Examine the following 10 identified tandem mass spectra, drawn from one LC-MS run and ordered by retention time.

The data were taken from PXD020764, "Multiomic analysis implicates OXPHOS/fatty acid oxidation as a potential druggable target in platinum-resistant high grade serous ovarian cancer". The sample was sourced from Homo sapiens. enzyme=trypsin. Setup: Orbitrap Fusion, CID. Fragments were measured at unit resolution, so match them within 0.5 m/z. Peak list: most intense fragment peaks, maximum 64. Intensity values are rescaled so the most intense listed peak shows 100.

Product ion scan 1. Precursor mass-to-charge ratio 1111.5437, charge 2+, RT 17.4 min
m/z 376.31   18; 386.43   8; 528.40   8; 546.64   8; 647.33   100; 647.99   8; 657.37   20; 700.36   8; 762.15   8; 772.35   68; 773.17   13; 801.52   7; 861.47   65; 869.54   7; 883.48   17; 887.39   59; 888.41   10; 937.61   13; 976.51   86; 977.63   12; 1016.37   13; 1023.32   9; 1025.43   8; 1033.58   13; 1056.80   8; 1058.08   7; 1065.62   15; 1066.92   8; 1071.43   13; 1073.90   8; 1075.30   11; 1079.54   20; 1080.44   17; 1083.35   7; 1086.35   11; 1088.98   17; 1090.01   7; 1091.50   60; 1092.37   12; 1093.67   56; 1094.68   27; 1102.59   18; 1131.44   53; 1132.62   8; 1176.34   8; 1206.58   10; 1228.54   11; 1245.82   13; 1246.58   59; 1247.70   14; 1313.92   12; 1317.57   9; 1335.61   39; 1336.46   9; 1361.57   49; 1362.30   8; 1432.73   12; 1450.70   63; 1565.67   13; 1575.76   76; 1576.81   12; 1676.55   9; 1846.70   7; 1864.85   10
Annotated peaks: 376.31 is y_1+ | 647.33 is y_3+ | 861.47 is y_5+ | 976.51 is y_6+ | 1091.50 is y_7+ | 1206.58 is y_8+ | 1335.61 is y_9+ | 1450.70 is y_10+ | 1565.67 is y_11+ | 883.48 is y_13++ | 386.43 is b_1+ | 657.37 is b_4+ | 772.35 is b_5+ | 887.39 is b_6+ | 1016.37 is b_7+ | 1131.44 is b_8+ | 1246.58 is b_9+ | 1361.57 is b_10+ | 1575.76 is b_12+ | 1676.55 is b_13+ | 1846.70 is b_14+ | 1317.57 is y_9-H2O+ | 869.54 is b_6-H2O+ | 1228.54 is b_9-H2O+ | 1102.59 is p-H2O++ | 773.17 is b_5+ isotope | 888.41 is b_6+ isotope | 977.63 is y_6+ isotope | 1092.37 is y_7+ isotope | 1132.62 is b_8+ isotope | 1247.70 is b_9+ isotope | 1336.46 is y_9+ isotope | 1576.81 is b_12+ isotope
Peptide candidates:
- [TMT6plex]-RAAEDDEDDDVDTK[Acetyl]K[TMT6plex] - 0.99
Protein's organism: Homo sapiens

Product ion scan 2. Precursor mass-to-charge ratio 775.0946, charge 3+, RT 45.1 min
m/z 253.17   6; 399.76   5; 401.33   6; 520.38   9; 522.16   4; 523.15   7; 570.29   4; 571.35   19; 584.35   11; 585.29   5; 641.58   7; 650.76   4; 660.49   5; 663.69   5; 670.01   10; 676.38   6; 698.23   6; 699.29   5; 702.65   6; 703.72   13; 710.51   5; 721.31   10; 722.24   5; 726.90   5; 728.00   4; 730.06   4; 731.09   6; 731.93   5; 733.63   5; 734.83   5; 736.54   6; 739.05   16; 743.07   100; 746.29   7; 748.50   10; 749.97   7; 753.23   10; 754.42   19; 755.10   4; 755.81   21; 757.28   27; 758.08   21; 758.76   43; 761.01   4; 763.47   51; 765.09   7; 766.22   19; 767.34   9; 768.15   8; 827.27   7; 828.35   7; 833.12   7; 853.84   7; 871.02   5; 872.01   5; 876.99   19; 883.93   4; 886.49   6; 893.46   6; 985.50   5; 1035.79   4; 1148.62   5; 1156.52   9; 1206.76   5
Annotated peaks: 571.35 is y_5+ | 757.28 is y_7+ | 985.50 is y_11+ | 1156.52 is y_14+ | 763.47 is y_17++ | 520.38 is b_7++ | 584.35 is b_8++ | 670.01 is b_11++ | 726.90 is b_13++ | 755.81 is b_14++ | 754.42 is y_17-H2O++
Peptide candidates:
- [TMT6plex]-RGEIIAK[Acetyl]QGGGGGGGSVPGIER - 0.99
Protein's organism: Homo sapiens

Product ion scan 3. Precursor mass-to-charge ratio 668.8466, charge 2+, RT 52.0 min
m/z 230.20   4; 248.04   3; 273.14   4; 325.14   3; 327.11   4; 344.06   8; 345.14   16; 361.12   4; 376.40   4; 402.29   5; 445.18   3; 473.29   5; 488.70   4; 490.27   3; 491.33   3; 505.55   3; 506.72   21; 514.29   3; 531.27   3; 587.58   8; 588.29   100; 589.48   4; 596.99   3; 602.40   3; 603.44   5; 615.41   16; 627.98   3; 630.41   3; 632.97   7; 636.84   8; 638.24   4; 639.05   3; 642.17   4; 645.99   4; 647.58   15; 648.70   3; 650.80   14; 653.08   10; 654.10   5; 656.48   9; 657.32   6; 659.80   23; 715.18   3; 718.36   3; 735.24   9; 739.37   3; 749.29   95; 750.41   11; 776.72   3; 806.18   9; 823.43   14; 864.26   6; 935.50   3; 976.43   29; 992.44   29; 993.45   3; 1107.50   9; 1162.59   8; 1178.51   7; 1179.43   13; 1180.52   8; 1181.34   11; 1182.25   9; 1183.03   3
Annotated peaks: 361.12 is y_2+ | 531.27 is y_3+ | 602.40 is y_4+ | 749.29 is y_5+ | 864.26 is y_6+ | 935.50 is y_7+ | 992.44 is y_8+ | 345.14 is b_1+ | 402.29 is b_2+ | 473.29 is b_3+ | 588.29 is b_4+ | 735.24 is b_5+ | 806.18 is b_6+ | 976.43 is b_7+ | 1162.59 is b_8+ | 344.06 is y_2-NH3+ | 514.29 is y_3-NH3+ | 445.18 is a_3+ | 659.80 is p-H2O++ | 589.48 is b_4+ isotope | 750.41 is y_5+ isotope | 993.45 is y_8+ isotope
Peptide candidates:
- [TMT6plex]-DGADFAK[Acetyl]WR - 0.99

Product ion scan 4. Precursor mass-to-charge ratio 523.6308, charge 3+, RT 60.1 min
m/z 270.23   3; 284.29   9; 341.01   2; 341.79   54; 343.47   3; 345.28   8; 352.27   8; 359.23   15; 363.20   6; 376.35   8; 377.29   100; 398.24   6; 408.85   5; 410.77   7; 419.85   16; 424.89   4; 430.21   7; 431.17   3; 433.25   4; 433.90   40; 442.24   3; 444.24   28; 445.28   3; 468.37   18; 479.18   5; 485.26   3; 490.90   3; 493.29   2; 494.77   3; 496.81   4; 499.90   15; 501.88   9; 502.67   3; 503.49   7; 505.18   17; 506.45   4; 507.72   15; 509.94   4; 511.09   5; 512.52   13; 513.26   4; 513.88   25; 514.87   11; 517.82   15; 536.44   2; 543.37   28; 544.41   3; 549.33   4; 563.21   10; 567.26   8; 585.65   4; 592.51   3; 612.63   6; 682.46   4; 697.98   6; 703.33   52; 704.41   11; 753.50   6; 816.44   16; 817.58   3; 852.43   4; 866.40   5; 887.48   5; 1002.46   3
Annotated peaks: 345.28 is y_2+ | 444.24 is y_3+ | 543.37 is y_4+ | 703.33 is y_5+ | 352.27 is y_5++ | 816.44 is y_6+ | 408.85 is y_6++ | 887.48 is y_7+ | 1002.46 is y_8+ | 501.88 is y_8++ | 430.21 is b_2+ | 567.26 is b_3+ | 284.29 is b_3++ | 682.46 is b_4+ | 341.79 is b_4++ | 753.50 is b_5+ | 377.29 is b_5++ | 866.40 is b_6+ | 433.90 is b_6++ | 513.88 is b_7++ | 563.21 is b_8++ | 697.98 is b_10++ | 549.33 is b_3-H2O+ | 505.18 is b_7-H2O++ or b_7-NH3++ | 517.82 is p-H2O+++ | 431.17 is b_2+ isotope | 445.28 is y_3+ isotope | 544.41 is y_4+ isotope | 704.41 is y_5+ isotope | 817.58 is y_6+ isotope
Peptide candidates:
- [TMT6plex]-SLHDALC[Carbamidomethyl]VVK[Acetyl]R - 0.99
Protein's organism: Homo sapiens

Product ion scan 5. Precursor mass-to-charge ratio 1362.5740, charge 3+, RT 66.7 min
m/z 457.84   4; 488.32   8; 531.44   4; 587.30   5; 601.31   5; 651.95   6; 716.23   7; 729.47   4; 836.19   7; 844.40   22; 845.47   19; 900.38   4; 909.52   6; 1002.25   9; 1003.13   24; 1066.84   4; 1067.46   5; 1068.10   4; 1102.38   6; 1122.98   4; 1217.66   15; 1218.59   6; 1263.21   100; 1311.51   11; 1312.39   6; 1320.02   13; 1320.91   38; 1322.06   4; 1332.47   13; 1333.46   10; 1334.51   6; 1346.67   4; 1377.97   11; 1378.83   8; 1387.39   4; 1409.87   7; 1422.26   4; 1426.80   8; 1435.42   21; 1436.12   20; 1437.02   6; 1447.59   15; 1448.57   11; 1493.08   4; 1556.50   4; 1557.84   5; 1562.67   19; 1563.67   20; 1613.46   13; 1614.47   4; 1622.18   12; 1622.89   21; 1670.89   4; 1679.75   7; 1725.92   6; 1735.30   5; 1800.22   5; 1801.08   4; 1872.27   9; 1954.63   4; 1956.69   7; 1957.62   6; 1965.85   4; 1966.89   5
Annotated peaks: 531.44 is y_4+ | 457.84 is y_8++ | 909.52 is y_15++ | 1002.25 is y_17++ | 1067.46 is y_18++ | 1377.97 is y_23++ | 1435.42 is y_24++ | 1493.08 is y_25++ | 1800.22 is y_30++ | 488.32 is b_2+ | 601.31 is b_3+ | 729.47 is b_4+ | 844.40 is b_5+ | 1102.38 is b_7+ | 1217.66 is b_8+ | 1332.47 is b_9+ | 1447.59 is b_10+ | 1562.67 is b_11+ | 1311.51 is y_22-NH3++ or y_22-H2O++ | 1218.59 is b_8+ isotope | 1333.46 is b_9+ isotope | 1448.57 is b_10+ isotope | 1563.67 is b_11+ isotope
Peptide candidates:
- [TMT6plex]-EEIQDEEDDDDYVEEGEEEEEEEEGGLRGEK[Acetyl]R - 0.99
Protein's organism: Homo sapiens

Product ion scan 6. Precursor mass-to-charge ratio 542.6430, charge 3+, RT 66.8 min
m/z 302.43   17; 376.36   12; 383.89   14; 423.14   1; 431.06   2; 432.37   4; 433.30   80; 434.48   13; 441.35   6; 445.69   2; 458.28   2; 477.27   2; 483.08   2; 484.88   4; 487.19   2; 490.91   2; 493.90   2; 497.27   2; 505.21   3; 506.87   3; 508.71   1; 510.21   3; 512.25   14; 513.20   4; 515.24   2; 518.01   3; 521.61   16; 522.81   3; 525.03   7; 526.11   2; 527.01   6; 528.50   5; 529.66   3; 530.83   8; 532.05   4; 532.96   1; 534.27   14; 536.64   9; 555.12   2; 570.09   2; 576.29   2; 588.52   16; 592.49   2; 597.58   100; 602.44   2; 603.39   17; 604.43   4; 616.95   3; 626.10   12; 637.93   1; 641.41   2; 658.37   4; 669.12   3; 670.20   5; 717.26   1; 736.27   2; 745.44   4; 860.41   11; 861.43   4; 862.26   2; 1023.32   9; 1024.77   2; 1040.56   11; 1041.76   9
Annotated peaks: 376.36 is y_1+ | 433.30 is y_2+ | 603.39 is y_3+ | 302.43 is y_3++ | 383.89 is y_4++ | 441.35 is y_5++ | 484.88 is y_6++ | 458.28 is b_2+ | 658.37 is b_4+ | 745.44 is b_5+ | 860.41 is b_6+ | 512.25 is b_7++ | 597.58 is b_8++ | 626.10 is b_9++ | 588.52 is b_8-H2O++ | 536.64 is p-H2O+++ | 434.48 is y_2+ isotope | 604.43 is y_3+ isotope | 861.43 is b_6+ isotope
Peptide candidates:
- [TMT6plex]-DISLSDYK[Acetyl]GK[TMT6plex] - 0.99
Protein's organism: Homo sapiens

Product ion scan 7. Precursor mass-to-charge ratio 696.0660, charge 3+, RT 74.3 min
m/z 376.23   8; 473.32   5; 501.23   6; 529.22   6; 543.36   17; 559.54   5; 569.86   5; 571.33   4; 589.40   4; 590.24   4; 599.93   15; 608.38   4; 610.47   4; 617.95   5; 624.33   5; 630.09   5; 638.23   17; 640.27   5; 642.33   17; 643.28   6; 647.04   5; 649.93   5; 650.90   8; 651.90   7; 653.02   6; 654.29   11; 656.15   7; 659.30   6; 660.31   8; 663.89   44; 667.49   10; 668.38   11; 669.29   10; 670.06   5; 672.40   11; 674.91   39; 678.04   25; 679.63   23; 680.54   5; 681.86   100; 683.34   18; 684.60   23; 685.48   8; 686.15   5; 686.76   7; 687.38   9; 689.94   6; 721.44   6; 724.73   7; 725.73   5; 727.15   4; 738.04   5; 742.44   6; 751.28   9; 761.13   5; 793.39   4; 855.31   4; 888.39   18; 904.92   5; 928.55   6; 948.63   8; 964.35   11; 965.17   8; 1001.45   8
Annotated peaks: 638.23 is y_6+ | 751.28 is y_7+ | 888.39 is y_8+ | 1001.45 is y_9+ | 569.86 is y_10++ | 543.36 is b_8++ | 668.38 is b_10++ | 793.39 is b_12++ | 599.93 is b_9++ or b_14+++
Peptide candidates:
- [TMT6plex]-LGAQSVYHLHIHVLGGR - 0.99
Protein's organism: Homo sapiens

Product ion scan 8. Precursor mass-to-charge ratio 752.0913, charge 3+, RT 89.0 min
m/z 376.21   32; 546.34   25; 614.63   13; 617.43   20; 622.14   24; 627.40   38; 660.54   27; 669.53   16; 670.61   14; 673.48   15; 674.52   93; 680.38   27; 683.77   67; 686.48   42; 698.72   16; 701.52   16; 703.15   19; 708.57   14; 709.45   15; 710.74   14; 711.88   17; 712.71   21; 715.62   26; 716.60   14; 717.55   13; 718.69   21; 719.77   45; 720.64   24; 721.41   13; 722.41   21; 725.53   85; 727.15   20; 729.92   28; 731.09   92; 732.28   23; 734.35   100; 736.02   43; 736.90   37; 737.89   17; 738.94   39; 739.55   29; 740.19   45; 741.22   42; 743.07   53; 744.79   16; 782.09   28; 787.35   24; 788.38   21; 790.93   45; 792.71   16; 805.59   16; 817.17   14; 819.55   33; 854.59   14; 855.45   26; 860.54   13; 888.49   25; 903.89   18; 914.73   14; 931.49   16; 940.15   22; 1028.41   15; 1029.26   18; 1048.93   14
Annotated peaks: 376.21 is y_1+ | 546.34 is y_2+ | 617.43 is y_3+ | 674.52 is y_4+ | 787.35 is y_5+ | 888.49 is y_6+ | 627.40 is b_9++ | 683.77 is b_10++ | 734.35 is b_11++ | 790.93 is b_12++ | 819.55 is b_13++ | 940.15 is b_15++ | 725.53 is b_11-H2O++
Peptide candidates:
- [TMT6plex]-DREGFFTNGLTLGAK[Acetyl]K[TMT6plex] - 0.99
Protein's organism: Homo sapiens

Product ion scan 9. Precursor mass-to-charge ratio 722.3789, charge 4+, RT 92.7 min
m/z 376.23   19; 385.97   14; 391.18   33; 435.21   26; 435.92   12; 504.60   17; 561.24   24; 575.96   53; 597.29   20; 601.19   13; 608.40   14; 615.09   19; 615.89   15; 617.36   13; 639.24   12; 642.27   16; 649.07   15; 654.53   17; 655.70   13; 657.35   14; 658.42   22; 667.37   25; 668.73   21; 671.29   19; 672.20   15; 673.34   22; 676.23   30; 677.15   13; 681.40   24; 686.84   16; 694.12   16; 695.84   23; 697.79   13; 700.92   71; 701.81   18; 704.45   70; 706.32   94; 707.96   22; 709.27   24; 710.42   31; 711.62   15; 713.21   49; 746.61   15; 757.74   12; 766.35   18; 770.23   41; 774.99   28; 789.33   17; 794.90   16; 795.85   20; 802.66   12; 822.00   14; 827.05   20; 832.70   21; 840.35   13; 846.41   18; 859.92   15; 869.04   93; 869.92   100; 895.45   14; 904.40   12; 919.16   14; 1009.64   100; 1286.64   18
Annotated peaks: 391.18 is y_3+ | 561.24 is y_5+ | 676.23 is y_6+ | 789.33 is y_7+ | 846.41 is y_8+ | 840.35 is y_16++ | 869.04 is y_17++ | 904.40 is y_18++ | 1009.64 is y_20++ | 671.29 is b_4+ | 770.23 is b_5+ | 435.21 is b_6++ | 575.96 is b_9++ | 597.29 is b_3-NH3+ | 677.15 is y_6+ isotope
Peptide candidates:
- [TMT6plex]-VDK[Acetyl]GVVPLAGTDGETTTQGLDGLSER - 0.99
Protein's organism: Homo sapiens

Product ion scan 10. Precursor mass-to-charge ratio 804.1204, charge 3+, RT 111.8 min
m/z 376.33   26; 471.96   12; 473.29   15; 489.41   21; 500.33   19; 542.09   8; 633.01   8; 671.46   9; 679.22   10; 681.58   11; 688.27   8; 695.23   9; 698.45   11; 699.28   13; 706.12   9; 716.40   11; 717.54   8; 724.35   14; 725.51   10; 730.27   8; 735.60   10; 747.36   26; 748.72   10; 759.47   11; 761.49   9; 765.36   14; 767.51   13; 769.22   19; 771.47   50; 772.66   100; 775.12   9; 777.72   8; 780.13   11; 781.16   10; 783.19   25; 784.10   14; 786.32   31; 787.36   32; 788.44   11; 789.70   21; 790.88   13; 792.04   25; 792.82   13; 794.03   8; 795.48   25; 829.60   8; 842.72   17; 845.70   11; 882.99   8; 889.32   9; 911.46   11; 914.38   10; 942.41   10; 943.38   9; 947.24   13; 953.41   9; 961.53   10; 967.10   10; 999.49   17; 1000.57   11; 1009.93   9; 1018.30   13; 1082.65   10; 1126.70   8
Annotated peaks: 376.33 is y_1+ | 489.41 is y_2+ | 716.40 is y_4+ | 845.70 is y_5+ | 942.41 is y_6+ | 999.49 is y_7+ | 771.47 is b_5+ | 1082.65 is b_8+ | 961.53 is b_16++ | 1018.30 is b_17++ | 633.01 is b_10-H2O++ | 1000.57 is y_7+ isotope
Peptide candidates:
- [TMT6plex]-VDVEVPDVSLEGPEGK[Acetyl]LK[TMT6plex] - 0.90
Protein's organism: Homo sapiens